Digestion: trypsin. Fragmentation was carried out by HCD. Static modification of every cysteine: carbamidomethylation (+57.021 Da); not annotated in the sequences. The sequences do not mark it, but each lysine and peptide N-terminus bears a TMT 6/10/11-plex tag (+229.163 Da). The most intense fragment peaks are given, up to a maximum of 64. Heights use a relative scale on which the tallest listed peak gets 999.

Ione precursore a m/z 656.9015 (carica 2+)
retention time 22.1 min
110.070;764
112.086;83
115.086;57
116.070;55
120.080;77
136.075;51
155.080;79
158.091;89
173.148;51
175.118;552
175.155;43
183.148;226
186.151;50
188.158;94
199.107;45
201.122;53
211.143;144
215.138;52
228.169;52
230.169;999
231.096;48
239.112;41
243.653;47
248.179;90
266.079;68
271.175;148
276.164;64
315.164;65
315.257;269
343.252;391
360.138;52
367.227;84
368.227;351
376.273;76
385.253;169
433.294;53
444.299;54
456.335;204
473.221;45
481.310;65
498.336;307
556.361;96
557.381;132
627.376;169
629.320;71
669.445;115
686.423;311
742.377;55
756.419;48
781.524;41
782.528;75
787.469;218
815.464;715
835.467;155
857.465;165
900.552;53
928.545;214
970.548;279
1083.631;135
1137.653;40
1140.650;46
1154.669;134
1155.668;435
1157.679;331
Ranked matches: {"LLTEELPLR": 0.99}
Formula: C57[13C]4H106N13[15N]O17; Monoisotopic mass: 1311.7965 Da; Bonds covered: 7 of 8; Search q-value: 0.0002; Neutral mass: 1311.788 Da; Order taken from the database: P7-L8
Peak labels: y1+ = 175.12 | y3+ = 385.25 | y4+ = 498.34 | y5+ = 627.38 | y6+ = 756.42 | y7+ = 857.47 | y8+ = 970.55 | b1+ = 343.25 | b2+ = 456.34 | b3+ = 557.38 | b4+ = 686.42 | b5+ = 815.46 | b6+ = 928.55 | y1-NH3+ = 158.09 | y2-NH3+ = 271.18 | y3-NH3+ = 368.23 | y4-NH3+ = 481.31 | a1+ = 315.26 | a5+ = 787.47 | a6+ = 900.55 | internal LP-CO = 183.15 | internal LP = 211.14 | internal LT = 215.14 | internal TE = 231.10 | internal TEE = 360.14 | internal LTEE = 473.22 | R-NH3 immonium = 112.09 | cleaved tag = 230.17